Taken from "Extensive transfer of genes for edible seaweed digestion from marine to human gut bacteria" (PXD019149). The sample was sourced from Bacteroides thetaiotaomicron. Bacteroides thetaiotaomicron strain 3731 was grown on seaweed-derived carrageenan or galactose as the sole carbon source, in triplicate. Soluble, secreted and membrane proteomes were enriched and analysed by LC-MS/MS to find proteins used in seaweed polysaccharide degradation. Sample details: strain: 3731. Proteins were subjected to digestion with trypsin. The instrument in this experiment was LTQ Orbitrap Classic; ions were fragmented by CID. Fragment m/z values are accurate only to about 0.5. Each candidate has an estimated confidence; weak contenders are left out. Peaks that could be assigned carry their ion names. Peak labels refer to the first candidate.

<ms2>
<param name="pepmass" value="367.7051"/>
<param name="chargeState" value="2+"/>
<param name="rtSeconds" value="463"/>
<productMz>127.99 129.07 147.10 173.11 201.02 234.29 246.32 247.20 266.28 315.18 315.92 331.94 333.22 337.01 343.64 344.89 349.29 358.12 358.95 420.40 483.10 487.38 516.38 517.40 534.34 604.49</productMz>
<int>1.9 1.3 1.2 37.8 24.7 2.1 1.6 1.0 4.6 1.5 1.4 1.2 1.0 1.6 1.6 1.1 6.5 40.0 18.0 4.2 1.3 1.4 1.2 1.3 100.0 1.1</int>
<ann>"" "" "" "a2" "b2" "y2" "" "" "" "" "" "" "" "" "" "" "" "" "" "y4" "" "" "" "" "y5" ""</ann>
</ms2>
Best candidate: SINSVSK, secure, 99%
Chemical formula: C30H55N9O12
Share of listed intensity explained: 65%
Backbone bonds with an ion: 3 of 6
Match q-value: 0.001
Protein's organism: Bacteroides thetaiotaomicron
Order taken from the database: S1-I2, S4-V5, S6-K7